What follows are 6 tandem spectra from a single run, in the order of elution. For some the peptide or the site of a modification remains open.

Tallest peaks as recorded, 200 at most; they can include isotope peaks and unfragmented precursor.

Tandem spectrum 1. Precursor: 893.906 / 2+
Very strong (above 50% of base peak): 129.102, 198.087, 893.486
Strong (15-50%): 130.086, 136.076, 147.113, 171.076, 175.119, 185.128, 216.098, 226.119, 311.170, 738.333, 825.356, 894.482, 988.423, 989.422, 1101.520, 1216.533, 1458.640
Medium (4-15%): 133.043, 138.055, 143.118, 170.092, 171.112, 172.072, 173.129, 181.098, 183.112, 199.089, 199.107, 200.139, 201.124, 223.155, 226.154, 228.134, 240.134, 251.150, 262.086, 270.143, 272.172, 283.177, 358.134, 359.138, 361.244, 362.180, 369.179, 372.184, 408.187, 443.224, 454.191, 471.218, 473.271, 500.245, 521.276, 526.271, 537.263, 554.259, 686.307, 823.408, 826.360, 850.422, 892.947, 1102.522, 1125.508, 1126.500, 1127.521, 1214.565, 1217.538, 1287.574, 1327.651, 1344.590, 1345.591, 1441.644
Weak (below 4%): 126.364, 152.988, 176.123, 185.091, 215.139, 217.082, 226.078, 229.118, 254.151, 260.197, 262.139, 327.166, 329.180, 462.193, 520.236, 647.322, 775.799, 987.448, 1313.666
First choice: (cam)-ASLNGADIYSGC(cam)C(cam)TLK (likely, 70%); else something unlisted (long shot, 30%)
Annotated peaks: y1 at 147.11, y2 at 260.20, y3 at 361.24, y4 at 521.28, y6 at 738.33, y7 at 825.36, y8 at 988.42, y10 at 1216.53, y11 at 1287.57, y12 at 1344.59, y13 at 1458.64, b2 at 216.10, b3 at 329.18, b4 at 443.22, b5 at 500.25, b7 at 686.31, y1-H2O at 129.10, y1-NH3 at 130.09, b2-H2O at 198.09, b3-H2O at 311.17, b6-NH3 at 554.26, internal-NG at 172.07, internal-SL-CO at 173.13, internal-SL-H2O at 183.11, internal-LN-CO at 200.14, internal-SL at 201.12, internal-TL at 215.14, internal-LN at 228.13, internal-DI at 229.12, internal-C(cam)T at 262.09, internal-NGAD at 358.13, internal-SLNG at 372.18, immonium C(cam) at 133.04, immonium Y at 136.08, b2-H2O M+1 at 199.09, y7 M+1 at 826.36, y8 M+1 at 989.42, y10 M+1 at 1217.54, y12 M+1 at 1345.59

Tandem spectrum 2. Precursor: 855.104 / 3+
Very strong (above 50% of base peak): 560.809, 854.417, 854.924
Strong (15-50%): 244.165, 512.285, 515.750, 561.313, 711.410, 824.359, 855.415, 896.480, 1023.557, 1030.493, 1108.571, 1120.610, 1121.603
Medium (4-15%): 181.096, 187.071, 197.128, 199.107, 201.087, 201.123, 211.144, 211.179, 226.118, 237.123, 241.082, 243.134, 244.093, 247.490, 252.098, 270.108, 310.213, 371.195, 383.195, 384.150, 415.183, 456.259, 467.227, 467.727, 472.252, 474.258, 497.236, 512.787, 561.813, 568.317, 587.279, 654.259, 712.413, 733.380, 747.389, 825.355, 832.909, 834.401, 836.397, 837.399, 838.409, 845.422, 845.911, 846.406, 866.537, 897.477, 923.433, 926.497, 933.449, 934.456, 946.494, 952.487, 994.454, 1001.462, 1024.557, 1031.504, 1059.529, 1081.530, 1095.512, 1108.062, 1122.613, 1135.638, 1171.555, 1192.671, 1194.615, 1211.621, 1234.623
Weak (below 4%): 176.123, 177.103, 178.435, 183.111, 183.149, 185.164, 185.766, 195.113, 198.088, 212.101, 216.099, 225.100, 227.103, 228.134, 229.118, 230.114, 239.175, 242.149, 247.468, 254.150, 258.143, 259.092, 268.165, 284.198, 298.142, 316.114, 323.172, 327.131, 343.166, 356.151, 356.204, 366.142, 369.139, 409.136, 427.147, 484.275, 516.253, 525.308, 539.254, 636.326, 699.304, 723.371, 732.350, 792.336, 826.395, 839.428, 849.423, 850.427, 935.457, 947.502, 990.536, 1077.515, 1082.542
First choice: ISFPPSC(cam)PDAVVATPPGASPPVKDR picked at isotope +1 (very likely, 90%)
From protein: Actin filament-associated protein 1-like 2 (AFAP1L2, Q8N4X5)
Order taken from the database: I1-S2, P5-V11, V12-T14, G17-S19, P20-D24
Annotated peaks: y6 at 711.41, y6²⁺ at 356.20, y9 at 926.50, y10 at 1023.56, y10²⁺ at 512.29, y11 at 1120.61, y11²⁺ at 560.81, y21²⁺ at 1059.53, y22²⁺ at 1108.06, b2 at 201.12, b11 at 1171.56, b24²⁺ at 1194.62, b2-H2O at 183.11, internal-GAS-H2O at 198.09, internal-GAS at 216.10, internal-PGA at 226.12, internal-PPGA at 323.17, internal-PDAV at 383.20, internal-PPSC(cam)PD at 654.26, y10²⁺ M+1 at 512.79, y11²⁺ M+1 at 561.31, y11²⁺ M+2 at 561.81, y6 M+1 at 712.41, y10 M+1 at 1024.56, y22²⁺ M+1 at 1108.57

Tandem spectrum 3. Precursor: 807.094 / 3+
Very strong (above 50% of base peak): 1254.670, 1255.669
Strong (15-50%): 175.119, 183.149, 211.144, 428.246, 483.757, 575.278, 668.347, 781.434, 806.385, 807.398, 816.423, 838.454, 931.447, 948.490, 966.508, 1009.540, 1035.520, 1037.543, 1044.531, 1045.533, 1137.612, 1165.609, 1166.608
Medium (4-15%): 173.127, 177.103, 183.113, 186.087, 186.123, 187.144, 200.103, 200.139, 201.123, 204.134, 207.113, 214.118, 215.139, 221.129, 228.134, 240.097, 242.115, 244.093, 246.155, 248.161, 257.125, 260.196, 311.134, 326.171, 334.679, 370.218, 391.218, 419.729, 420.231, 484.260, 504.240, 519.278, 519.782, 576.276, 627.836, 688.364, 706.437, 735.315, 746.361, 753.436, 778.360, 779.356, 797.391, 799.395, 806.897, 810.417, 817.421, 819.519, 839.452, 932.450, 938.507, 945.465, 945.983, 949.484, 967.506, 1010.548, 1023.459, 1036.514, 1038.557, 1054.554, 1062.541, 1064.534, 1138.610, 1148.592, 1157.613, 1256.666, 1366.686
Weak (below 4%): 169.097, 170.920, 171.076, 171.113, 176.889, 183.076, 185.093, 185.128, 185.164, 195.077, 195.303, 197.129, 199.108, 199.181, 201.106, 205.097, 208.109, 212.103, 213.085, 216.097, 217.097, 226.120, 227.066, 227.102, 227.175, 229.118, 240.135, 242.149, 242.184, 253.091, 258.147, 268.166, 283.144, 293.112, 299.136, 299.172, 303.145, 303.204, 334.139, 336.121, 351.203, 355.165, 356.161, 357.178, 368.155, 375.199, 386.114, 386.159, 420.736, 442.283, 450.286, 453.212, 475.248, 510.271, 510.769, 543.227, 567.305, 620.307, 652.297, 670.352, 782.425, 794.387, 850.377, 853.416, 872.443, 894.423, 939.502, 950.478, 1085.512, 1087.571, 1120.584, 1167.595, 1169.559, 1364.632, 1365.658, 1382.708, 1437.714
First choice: (cam)-VGRPSNIGQAQPIIDQLAEEAR (likely, 75%); else something unlisted (long shot, 25%)
Annotated peaks: y1 at 175.12, y2 at 246.16, y3 at 375.20, y4 at 504.24, y5 at 575.28, y6 at 688.36, y7 at 816.42, y8 at 931.45, y9 at 1044.53, y10 at 1157.61, y11 at 1254.67, y11²⁺ at 627.84, y12 at 1382.71, b2 at 214.12, b3 at 370.22, b6 at 668.35, b6²⁺ at 334.68, b7 at 781.43, b7²⁺ at 391.22, b8 at 838.45, b8²⁺ at 419.73, b9 at 966.51, b9²⁺ at 483.76, b10 at 1037.54, b10²⁺ at 519.28, b11 at 1165.61, b20²⁺ at 1087.57, y6-H2O at 670.35, y7-NH3 at 799.40, b3-NH3²⁺ at 177.10, b9-H2O at 948.49, b9-NH3²⁺ at 475.25, b10-H2O²⁺ at 510.27, b11-NH3 at 1148.59, a2 at 186.12, a7 at 753.44, a11 at 1137.61, internal-IG at 171.11, internal-PI-CO at 183.15, internal-PS at 185.09, internal-LA at 185.13, internal-GQ at 186.09, internal-II-CO at 199.18, internal-QA at 200.10, internal-NI-CO at 200.14, internal-ID-CO at 201.12, internal-PI at 211.14, internal-DQ-CO at 216.10, internal-QP at 226.12, internal-II at 227.18, internal-NI at 228.13, internal-ID at 229.12, internal-QL at 242.15, internal-DQ at 244.09, internal-GQA at 257.13, internal-PSN at 299.14, internal-IGQ at 299.17, internal-IDQ at 357.18, b8²⁺ M+1 at 420.23, b8²⁺ M+2 at 420.74, b9²⁺ M+1 at 484.26, b10-H2O²⁺ M+1 at 510.77, b10²⁺ M+1 at 519.78, y5 M+1 at 576.28, y7 M+1 at 817.42, b8 M+1 at 839.45, y8 M+1 at 932.45, b9 M+1 at 967.51, y9 M+1 at 1045.53, a11 M+1 at 1138.61, b11 M+1 at 1166.61, y11 M+1 at 1255.67, y11 M+2 at 1256.67

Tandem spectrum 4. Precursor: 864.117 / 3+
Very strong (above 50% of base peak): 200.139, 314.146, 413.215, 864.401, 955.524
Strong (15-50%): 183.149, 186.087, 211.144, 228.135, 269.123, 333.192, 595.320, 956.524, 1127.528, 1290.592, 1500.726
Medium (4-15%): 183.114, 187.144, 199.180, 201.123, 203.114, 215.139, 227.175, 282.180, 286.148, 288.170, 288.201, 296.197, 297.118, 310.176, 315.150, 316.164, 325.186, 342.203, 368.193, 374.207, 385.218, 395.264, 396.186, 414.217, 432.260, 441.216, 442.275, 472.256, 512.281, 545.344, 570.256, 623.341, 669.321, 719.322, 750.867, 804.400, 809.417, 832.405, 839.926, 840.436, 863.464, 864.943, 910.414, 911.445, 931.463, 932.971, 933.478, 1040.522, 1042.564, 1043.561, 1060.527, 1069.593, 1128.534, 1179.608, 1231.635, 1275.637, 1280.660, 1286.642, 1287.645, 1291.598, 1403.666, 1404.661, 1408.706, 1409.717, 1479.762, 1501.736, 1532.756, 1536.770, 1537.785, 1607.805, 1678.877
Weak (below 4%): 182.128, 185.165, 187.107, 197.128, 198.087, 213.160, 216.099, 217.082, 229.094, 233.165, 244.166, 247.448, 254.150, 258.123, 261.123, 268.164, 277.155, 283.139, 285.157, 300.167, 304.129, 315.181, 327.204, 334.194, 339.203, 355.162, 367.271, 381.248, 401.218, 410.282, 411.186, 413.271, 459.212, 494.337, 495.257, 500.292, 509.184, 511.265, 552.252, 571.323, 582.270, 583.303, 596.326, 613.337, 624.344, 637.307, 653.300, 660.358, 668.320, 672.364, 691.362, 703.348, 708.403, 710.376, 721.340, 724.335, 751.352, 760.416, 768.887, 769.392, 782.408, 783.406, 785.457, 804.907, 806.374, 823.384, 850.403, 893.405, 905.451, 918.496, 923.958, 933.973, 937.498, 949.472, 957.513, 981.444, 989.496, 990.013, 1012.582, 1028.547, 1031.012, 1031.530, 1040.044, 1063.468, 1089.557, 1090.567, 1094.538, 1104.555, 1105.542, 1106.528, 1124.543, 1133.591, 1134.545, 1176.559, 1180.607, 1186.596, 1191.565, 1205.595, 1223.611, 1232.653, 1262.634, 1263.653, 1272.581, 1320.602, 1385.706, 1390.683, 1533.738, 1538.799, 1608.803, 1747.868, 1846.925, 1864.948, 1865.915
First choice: (cam)-AGQVVTIWAAGAGATHSPPTDLVWK (very likely, 85%); else something unlisted (long shot, 15%)
From protein: Prelamin-A/C (LMNA, P02545)
Order taken from the database: G13-A14, P18-T20, W24-K25
Annotated peaks: y2 at 333.19, y3 at 432.26, y4 at 545.34, y5 at 660.36, y8 at 955.52, y9 at 1042.56, y10 at 1179.61, y11 at 1280.66, y13 at 1408.71, y14 at 1479.76, y15 at 1536.77, y15²⁺ at 768.89, y16 at 1607.81, y16²⁺ at 804.40, y17 at 1678.88, y17²⁺ at 839.93, y18 at 1864.95, y18²⁺ at 932.97, y19²⁺ at 989.50, y20²⁺ at 1040.04, y21²⁺ at 1089.56, y24²⁺ at 1231.64, b2 at 186.09, b3 at 314.15, b4 at 413.22, b5 at 512.28, b6 at 613.34, y2-H2O at 315.18, y2-NH3 at 316.16, y8-H2O at 937.50, y11-H2O at 1262.63, y13-H2O at 1390.68, y18-H2O at 1846.93, y18-H2O²⁺ at 923.96, y20-H2O²⁺ at 1031.01, y20-NH3²⁺ at 1031.53, b3-NH3 at 297.12, b4-NH3 at 396.19, b5-NH3 at 495.26, b6-H2O at 595.32, b7-H2O at 708.40, b17-H2O²⁺ at 809.42, a3 at 286.15, a4 at 385.22, internal-VT-H2O at 183.11, internal-LV-CO at 185.17, internal-TI-CO at 187.14, internal-TI-H2O at 197.13, internal-QV-CO at 200.14, internal-VT at 201.12, internal-LV at 213.16, internal-TI at 215.14, internal-TD at 217.08, internal-QV at 228.14, internal-WA at 258.12, internal-GQV at 285.16, internal-QVV at 327.20, internal-TIW at 401.22, internal-PPTD at 411.19, internal-TIWA at 472.26, internal-PPTDLV at 623.34, b3 M+1 at 315.15, y2 M+1 at 334.19, b4 M+1 at 414.22, b6-H2O M+1 at 596.33, internal-PPTDLV M+1 at 624.34, y15²⁺ M+1 at 769.39, y16²⁺ M+1 at 804.91, y18²⁺ M+1 at 933.48, y18²⁺ M+2 at 933.97, y8 M+1 at 956.52, y9 M+1 at 1043.56, y10 M+1 at 1180.61, y13 M+1 at 1409.72, y15 M+1 at 1537.79, y15 M+2 at 1538.80, y16 M+1 at 1608.80

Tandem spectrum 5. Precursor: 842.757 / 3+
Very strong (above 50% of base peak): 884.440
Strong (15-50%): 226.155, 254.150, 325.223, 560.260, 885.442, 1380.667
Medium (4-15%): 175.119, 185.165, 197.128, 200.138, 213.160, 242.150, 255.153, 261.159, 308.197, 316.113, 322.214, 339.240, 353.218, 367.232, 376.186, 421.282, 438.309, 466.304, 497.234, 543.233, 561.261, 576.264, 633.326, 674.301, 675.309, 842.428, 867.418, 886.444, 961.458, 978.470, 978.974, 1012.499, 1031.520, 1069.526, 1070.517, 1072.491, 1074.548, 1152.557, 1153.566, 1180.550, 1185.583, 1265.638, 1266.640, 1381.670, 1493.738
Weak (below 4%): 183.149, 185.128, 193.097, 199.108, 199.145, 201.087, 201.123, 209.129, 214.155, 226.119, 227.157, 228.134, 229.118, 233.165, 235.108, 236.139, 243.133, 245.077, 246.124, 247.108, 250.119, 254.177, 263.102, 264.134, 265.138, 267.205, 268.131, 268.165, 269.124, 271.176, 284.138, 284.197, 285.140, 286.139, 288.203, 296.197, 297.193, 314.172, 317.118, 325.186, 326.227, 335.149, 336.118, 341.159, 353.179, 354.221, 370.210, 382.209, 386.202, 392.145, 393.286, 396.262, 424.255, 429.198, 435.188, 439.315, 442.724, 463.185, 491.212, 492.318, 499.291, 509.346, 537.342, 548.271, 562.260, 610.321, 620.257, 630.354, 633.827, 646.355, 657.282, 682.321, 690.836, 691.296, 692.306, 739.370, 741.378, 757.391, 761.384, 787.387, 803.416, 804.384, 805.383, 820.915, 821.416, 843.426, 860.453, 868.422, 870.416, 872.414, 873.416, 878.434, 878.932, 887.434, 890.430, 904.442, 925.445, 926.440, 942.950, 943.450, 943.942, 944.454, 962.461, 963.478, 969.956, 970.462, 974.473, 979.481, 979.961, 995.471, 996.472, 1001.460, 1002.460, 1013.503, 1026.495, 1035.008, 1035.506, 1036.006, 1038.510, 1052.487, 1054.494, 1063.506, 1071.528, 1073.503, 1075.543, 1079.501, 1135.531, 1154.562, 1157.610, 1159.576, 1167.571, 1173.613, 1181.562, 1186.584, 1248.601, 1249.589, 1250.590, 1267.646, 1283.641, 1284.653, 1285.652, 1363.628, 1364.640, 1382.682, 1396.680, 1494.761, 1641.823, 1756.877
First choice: not identified

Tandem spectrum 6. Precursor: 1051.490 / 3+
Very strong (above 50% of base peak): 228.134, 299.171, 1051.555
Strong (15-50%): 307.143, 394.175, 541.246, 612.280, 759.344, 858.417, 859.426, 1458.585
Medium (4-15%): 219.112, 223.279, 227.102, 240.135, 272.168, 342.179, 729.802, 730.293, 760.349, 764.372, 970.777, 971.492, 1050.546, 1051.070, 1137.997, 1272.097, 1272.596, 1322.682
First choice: NLAFYPPHPDYTWSFDDIIVFAFSC(cam)K picked at isotope +2 (very likely, 90%)
From protein: Procollagen galactosyltransferase 1 (COLGALT1, Q8NBJ5)
Order taken from the database: N1-L2, F4-I18, C25-K26
Annotated peaks: y2 at 307.14, y3 at 394.18, y4 at 541.25, y5 at 612.28, y6 at 759.34, y7 at 858.42, y8 at 971.49, b2 at 228.13, b3 at 299.17, internal-AF at 219.11, y6 M+1 at 760.35, y7 M+1 at 859.43

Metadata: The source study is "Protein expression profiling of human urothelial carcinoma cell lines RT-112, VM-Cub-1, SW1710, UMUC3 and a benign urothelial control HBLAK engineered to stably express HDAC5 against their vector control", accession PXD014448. The sample under study is from Homo sapiens. The study examines how stable lentiviral overexpression of HDAC5 changes the proteome of four urothelial carcinoma cell lines (RT112, VM-Cub-1, SW1710, UM-UC-3), each compared with its vector-only control. A benign immortalized urothelial cell line (HBLAK) with vector only was included as a non-cancerous reference. Experimental condition: strain: UM-UC-3; material: cultured cells; genotype: empty vector control; health: urothelial carcinoma; medium: DMEM GlutaMAX with 10% fetal calf serum. The proteins underwent trypsin digestion. MS instrument: Q Exactive | fragmentation: HCD.